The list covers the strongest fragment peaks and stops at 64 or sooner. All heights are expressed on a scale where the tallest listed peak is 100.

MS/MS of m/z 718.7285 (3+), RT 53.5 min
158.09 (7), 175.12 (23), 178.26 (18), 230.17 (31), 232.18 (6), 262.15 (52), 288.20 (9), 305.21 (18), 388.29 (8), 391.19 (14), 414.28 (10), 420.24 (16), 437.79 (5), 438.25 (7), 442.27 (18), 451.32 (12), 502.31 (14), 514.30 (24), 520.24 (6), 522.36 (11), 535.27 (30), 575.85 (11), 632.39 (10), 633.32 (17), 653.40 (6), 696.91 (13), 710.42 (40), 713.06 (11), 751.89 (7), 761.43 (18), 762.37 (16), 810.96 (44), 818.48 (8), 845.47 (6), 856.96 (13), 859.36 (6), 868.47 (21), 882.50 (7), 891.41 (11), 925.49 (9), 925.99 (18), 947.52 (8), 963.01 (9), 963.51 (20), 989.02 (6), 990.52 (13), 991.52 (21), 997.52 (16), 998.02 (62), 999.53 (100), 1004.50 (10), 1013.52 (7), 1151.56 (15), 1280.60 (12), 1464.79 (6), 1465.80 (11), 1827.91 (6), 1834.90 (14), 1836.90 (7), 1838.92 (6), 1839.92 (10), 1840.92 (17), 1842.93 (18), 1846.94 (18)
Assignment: [TMTpro]-HK[TMTpro]EFLEELEESR, probability 0.99
Mods: a TMTpro tag on the N-terminus and a TMTpro tag on K2
Molecular formula: C83[13C]14H154N20[15N]4O30
Precursor mass error: +1.1 ppm
Explained intensity: 32%
Bonds covered: 11 of 11
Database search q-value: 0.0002
Organism: Mus musculus
Neutral mass: 2153.164 Da
Order not fixed by the main ion series: none
Annotation:
158.09 → y1-NH3
175.12 → y1
262.15 → y2
305.21 → intact tag
391.19 → y3
414.28 → a1
437.79 → b2^2
442.27 → b1
502.31 → b3^2
520.24 → y4
575.85 → b4^2
632.39 → b5^2
633.32 → y5
696.91 → b6^2
713.06 → p-NH3^3
761.43 → b7^2
762.37 → y6
856.96 → y11^2
882.50 → b9^2
891.41 → y7
1004.50 → y8
1151.56 → y9
1280.60 → y10

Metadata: The analysed material came from Mus musculus. Experimental condition: material: heart. Proteins were subjected to digestion with trypsin. Fragmentation by HCD; spectra measured on Orbitrap Fusion Lumos.